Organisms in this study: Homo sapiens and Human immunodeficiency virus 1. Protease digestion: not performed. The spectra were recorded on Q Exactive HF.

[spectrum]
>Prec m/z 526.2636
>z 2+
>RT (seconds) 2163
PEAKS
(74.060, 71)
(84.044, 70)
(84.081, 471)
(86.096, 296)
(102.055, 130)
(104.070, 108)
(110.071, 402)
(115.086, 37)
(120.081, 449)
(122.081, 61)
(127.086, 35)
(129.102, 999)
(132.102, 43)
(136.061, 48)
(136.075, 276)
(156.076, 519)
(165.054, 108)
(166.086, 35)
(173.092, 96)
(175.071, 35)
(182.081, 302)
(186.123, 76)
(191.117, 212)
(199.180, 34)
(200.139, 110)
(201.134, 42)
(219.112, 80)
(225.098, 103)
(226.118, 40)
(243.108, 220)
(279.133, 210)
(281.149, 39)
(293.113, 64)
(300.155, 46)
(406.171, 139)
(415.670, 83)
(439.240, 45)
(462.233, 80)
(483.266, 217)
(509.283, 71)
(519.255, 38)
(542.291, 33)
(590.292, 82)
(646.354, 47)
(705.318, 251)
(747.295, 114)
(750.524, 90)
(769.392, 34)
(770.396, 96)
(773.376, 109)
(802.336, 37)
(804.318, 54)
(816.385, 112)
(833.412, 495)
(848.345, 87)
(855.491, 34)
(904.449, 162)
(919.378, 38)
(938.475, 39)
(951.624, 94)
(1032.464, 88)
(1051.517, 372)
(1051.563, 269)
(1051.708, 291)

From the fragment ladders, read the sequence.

With m/z 526.2636 and charge 2+, the precursor has a neutral mass of 1050.513 Da.

From the C-terminus, the y series, with water plus one proton (19.018) as its origin:
y1 156.076: +137.058 = H
y2 243.108: +87.032 = S
y3 406.171: +163.063 = Y
y4 519.255: +113.084 = L/I
y5 590.292: +71.037 = A
y6 705.318: +115.026 = D
y7 833.412: +128.094 = K
y8 904.449: +71.037 = A
What is left from the last y ion to MH+: 147.07 = F

b ions read from the N-terminal end; the starting point is a proton (1.007):
b2 219.112: +218.105 = a gap, perhaps A + F
b4 462.233: +243.121 = a gap, perhaps D + K, or R + S
b6 646.354: +184.121 = a gap, perhaps A + L/I
MH+ minus water minus the last b ion: 387.16 = a gap that this step does not resolve

The peptide in the match is FAKDAIYSH, at 1050.513 Da by calculation. The steps do not tell L from I, so the letters chosen there are not shown by the ladders.

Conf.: 0.99
What each peak is:
mz,ion
84.081,K-NH3 immonium
86.096,L/I immonium
110.071,H immonium
120.081,F immonium
136.075,Y immonium
156.076,y1
191.117,a2
200.139,int(AK)
219.112,b2
225.098,y2-H2O
243.108,y2
300.155,int(DAI)
406.171,y3
462.233,b4
519.255,y4
590.292,y5
646.354,b6
705.318,y6
816.385,y7-NH3
833.412,y7
904.449,y8
1051.517,precursor